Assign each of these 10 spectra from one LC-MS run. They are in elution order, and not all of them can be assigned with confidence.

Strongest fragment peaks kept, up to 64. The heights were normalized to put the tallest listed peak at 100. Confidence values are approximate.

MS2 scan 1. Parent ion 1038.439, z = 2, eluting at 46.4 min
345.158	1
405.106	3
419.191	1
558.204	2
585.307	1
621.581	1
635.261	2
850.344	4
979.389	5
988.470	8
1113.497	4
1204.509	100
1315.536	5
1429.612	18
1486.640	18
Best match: AIC[Carbamidomethyl]EDGPQPQENTSEEDR picked at isotope +1 (90%)
Chemical formula: C81H127N25O37S | Cleavages seen: 8 of 17
Annotated peaks: {"y10": 1204.509, "y12": 1429.612, "y13": 1486.640, "y11-NH3": 1315.536, "y8": 979.389, "y7": 850.344, "C[Carbamidomethyl]ED internal": 405.106, "y5": 635.261, "y3": 419.191, "b3": 345.158}

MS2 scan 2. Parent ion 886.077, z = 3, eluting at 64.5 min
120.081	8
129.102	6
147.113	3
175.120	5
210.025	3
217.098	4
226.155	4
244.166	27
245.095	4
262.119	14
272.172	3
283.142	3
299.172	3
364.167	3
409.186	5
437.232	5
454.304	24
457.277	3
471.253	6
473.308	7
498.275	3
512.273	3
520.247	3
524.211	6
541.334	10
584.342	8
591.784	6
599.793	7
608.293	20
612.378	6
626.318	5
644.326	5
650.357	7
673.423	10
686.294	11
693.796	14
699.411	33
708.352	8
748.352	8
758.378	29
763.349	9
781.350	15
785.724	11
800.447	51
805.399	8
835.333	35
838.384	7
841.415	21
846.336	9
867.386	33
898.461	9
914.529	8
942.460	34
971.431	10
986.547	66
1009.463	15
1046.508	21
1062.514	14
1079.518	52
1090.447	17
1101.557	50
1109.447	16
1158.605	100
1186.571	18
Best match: FNFDKEKDDDDQGDVSTSASPLPK picked at isotope +1 (98%)
Chemical formula: C113H171N29O45 | Cleavages seen: 14 of 23
Annotated peaks: {"y12": 1158.605, "y10": 986.547, "y8": 800.447, "y11": 1101.557, "b14++": 835.333, "y7": 699.411, "y2": 244.166, "y4": 454.304, "b6": 781.350, "b2": 262.119, "y5": 541.334, "b6-H2O": 763.349, "Imm-F": 120.081, "b4": 524.211, "y1-H2O": 129.102, "y6": 612.378, "b3": 409.186, "b2-NH3": 245.095, "y2-H2O": 226.155, "y1": 147.113}

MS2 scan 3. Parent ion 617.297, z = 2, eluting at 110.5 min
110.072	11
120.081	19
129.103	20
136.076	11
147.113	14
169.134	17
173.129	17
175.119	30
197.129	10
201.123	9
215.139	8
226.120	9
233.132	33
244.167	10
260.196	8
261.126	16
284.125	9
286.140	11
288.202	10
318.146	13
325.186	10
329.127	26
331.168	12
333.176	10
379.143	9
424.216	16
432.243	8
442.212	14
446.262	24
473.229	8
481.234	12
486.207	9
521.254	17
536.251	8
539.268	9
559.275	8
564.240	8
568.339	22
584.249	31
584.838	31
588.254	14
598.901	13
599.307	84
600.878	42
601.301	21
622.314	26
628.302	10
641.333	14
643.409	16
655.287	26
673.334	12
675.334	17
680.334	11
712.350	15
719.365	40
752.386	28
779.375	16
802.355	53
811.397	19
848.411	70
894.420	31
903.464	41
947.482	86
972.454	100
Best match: M[Oxidation]LGLFAC[Carbamidomethyl]YNK picked at isotope +1 (99%)
Chemical formula: C55H85N13O15S2 | Cleavages seen: 7 of 9
Annotated peaks: {"y8": 972.454, "y6": 802.355, "a2": 233.132, "y4": 584.249, "y5": 655.287, "y1-H2O": 129.103, "Imm-F": 120.081, "y3": 424.216, "b2": 261.126, "y1": 147.113, "b3": 318.146, "Imm-Y": 136.076, "b2-CH4SO": 197.129, "FAC[Carbamidomethyl] internal": 379.143}

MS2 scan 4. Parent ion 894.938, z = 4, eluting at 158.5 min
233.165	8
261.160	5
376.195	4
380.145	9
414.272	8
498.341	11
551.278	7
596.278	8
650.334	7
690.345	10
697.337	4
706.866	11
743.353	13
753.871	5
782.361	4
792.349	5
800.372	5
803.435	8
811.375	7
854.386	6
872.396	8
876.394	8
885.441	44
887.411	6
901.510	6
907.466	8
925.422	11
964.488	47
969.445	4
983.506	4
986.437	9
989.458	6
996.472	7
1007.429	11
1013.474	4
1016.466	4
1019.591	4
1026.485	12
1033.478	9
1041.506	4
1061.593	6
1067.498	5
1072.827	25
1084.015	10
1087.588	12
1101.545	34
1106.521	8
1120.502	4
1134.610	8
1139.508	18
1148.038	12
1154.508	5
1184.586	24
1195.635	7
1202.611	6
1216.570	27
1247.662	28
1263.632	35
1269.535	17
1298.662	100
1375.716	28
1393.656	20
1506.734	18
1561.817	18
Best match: FIVTQNVDNLHQDSGSTNVIEYHGSLLSATC[Carbamidomethyl]R picked at isotope +1 (70%); alternatively FIVTQN[Deamidated]VDNLHQDSGSTNVIEYHGSLLSATC[Carbamidomethyl]R (15%)
Either deamidation, or the instrument picked a heavier isotope.
Annotated peaks (best match): {"y9": 964.488, "b11-H2O": 1263.632, "y10": 1101.545, "y22++": 1216.570, "y29+++": 1072.827, "y12": 1393.656, "y13": 1506.734, "y21++": 1148.038, "y19++": 1026.485, "y25+++": 925.422, "y20++": 1084.015, "y8": 907.466, "a2": 233.165, "y22+++": 811.375, "y10++": 551.278, "y27+++": 996.472, "y13++": 753.871, "b2": 261.160, "y12++": 697.337}

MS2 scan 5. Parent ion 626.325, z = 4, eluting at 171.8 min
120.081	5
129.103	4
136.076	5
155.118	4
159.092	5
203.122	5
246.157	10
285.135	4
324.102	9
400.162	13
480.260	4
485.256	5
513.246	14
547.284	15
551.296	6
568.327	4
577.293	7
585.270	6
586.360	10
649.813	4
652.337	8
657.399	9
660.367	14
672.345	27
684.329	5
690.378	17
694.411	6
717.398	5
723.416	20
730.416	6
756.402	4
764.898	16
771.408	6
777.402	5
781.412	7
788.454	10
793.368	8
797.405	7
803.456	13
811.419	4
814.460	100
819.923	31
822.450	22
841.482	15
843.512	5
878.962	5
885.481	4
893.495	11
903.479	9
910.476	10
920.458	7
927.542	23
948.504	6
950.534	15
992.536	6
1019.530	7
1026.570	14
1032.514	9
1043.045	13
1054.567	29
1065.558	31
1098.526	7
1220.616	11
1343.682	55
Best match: VMWTDLVQGKPDVEDKLSVDAR picked at isotope +1 (90%)
Chemical formula: C109H177N29O36S | Cleavages seen: 9 of 21
Annotated peaks: {"y12": 1343.682, "y15-H2O++": 819.923, "y12++": 672.345, "y14++": 764.898, "y5": 547.284, "y6": 660.367, "y19++": 1043.045, "y7": 788.454, "y2": 246.157, "y8": 903.479, "b17+++": 652.337, "y18++": 992.536, "Imm-W": 159.092, "a2": 203.122, "y8-H2O": 885.481, "y14-NH3++": 756.402}

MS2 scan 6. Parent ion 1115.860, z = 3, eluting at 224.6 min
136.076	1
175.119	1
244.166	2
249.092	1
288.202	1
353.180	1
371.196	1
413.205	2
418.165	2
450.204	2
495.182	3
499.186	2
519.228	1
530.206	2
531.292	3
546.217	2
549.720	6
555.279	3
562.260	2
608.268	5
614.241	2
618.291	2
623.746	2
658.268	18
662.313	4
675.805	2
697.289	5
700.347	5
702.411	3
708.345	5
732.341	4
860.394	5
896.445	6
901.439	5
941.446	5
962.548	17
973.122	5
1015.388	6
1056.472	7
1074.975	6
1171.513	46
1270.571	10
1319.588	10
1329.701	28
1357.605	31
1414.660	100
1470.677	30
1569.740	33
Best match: M[Oxidation]TATFEC[Carbamidomethyl]SATQALSISTIPTNIEQNVC[Carbamidomethyl]DPK picked at isotope +2 (90%)
Chemical formula: C139H227N37O52S3 | Cleavages seen: 9 of 29
Annotated peaks: {"y12": 1414.660, "b9": 1015.388, "b6": 697.289, "y7": 860.394, "y6": 732.341, "PTNIE internal": 555.279, "y2": 244.166, "y5": 618.291, "y4": 519.228, "IEQ internal": 371.196, "b2": 249.092, "IEQ-H2O internal": 353.180}

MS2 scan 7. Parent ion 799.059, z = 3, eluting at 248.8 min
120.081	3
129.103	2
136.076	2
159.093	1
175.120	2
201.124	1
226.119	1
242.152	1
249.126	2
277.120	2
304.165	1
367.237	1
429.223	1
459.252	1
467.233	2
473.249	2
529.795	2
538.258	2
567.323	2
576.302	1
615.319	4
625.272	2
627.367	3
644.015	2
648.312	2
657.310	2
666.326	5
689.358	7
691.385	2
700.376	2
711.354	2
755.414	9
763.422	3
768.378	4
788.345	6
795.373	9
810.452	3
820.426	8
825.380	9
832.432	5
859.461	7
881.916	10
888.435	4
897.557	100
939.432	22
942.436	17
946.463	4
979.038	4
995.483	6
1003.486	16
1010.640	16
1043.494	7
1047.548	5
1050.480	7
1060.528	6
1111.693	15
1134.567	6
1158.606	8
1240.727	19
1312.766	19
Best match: EFIKDILNEDLTFEQAYER, carrying a sodium ion in place of a proton (+21.982 Da) at an undetermined site (90%)
Annotated peaks: {"y15++": 939.432, "y7": 942.436, "y16++": 1003.486, "y14++": 881.916, "y13++": 825.380, "y6": 795.373, "y8": 1043.494, "y5": 666.326, "b5-H2O": 615.319, "Imm-F": 120.081, "a2": 249.126, "y4": 538.258, "y5-H2O": 648.312, "y3": 467.233, "y1": 175.120, "Imm-Y": 136.076, "b2": 277.120, "y2": 304.165}

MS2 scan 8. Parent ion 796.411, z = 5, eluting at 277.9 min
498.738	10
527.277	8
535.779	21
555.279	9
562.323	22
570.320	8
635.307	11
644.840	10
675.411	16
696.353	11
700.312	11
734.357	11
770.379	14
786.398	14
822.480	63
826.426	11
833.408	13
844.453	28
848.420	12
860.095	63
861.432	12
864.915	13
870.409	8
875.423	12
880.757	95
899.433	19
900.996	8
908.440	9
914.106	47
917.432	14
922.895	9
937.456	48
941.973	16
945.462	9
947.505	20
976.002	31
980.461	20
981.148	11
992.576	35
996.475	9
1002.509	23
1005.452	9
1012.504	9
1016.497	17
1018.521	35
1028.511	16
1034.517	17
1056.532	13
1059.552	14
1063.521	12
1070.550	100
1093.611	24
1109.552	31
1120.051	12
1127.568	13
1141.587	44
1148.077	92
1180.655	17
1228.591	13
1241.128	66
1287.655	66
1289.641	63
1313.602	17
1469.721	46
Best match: AVTVFNEKEPTAIPWGQAGVHYIC[Carbamidomethyl]ESTGIFLTK[Carbamidomethyl]EK (35%)
Annotated peaks: {"y20++": 1148.077, "b12": 1287.655, "y21++": 1241.128, "y22++": 1289.641, "y22+++": 860.095, "y6": 822.480, "y12": 1469.721, "y8": 992.576, "b9": 1018.521, "y9": 1093.611, "y4": 562.323, "y10": 1180.655, "y5": 675.411, "y15++": 941.973}

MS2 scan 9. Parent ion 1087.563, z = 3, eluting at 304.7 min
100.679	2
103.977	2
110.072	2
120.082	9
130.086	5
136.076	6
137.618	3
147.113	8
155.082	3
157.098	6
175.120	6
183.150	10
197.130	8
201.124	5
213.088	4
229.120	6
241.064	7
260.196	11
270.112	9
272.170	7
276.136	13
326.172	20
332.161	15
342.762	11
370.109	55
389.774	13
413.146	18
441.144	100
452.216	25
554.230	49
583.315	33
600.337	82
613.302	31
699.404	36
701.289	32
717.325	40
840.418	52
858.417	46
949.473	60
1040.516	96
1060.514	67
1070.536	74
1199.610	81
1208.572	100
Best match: LPDGSLIEFAGVYPLDAAFDKPEDVPQDIK picked at isotope +1 (90%)
Chemical formula: C150H227N33O48 | Cleavages seen: 9 of 29
Annotated peaks: {"y9": 1040.516, "y5": 600.337, "b12": 1199.610, "y17++": 949.473, "y6": 699.404, "b6": 583.315, "b5-H2O": 452.216, "b3": 326.172, "FAG internal": 276.136, "y2": 260.196, "a2": 183.150, "Imm-F": 120.082, "y1": 147.113, "Imm-Y": 136.076, "y1-NH3": 130.086}

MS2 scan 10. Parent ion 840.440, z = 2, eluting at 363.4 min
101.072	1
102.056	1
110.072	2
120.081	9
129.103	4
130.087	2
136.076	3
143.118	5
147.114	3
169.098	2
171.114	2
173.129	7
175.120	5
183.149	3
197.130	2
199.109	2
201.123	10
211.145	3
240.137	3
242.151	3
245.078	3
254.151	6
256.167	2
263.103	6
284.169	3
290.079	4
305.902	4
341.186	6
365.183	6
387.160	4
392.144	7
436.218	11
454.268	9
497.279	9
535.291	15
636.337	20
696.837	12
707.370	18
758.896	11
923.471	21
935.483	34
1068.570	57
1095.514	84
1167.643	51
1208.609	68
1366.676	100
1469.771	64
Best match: SLLSALC[Carbamidomethyl]EVATVAW[Dioxidation]K (90%)
Chemical formula: C74H122N18O24S | Cleavages seen: 11 of 14
Annotated peaks: {"y12": 1366.676, "y9": 1095.514, "y10": 1208.609, "y8": 935.483, "y5": 636.337, "y6": 707.370, "y4": 535.291, "y3": 436.218, "b2": 201.123, "b5-H2O": 454.268, "a2": 173.129, "y2": 365.183, "VA-CO internal": 143.118, "C[Carbamidomethyl]E internal": 290.079, "y1-H2O": 129.103, "y1": 147.114, "y1-NH3": 130.087, "VA internal": 171.114, "Imm-E": 102.056}

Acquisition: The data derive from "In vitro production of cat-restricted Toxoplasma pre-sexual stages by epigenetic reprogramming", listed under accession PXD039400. Species listed for the study: Homo sapiens and Toxoplasma gondii RH. Infected human fibroblasts were lysed in cell lysis buffer. Proteins were stacked on a NuPAGE gel and digested in-gel with trypsin. NanoLC-MS/MS used a 200 cm µPAC column, a 360-min gradient and a Q Exactive HF. Sample details: strain: RH AP2XII-1 mAID / AP2XI-2 mAID; material: infected human foreskin fibroblast cells; genotype: AP2XII-1 and AP2XI-2 conditional double knockdown (auxin-inducible degron); treatment: indole-3-acetic acid (AP2 depletion); time: 48 h; medium: DMEM with 10% fetal bovine serum. The proteins had been digested by trypsin. The data come from Q Exactive HF.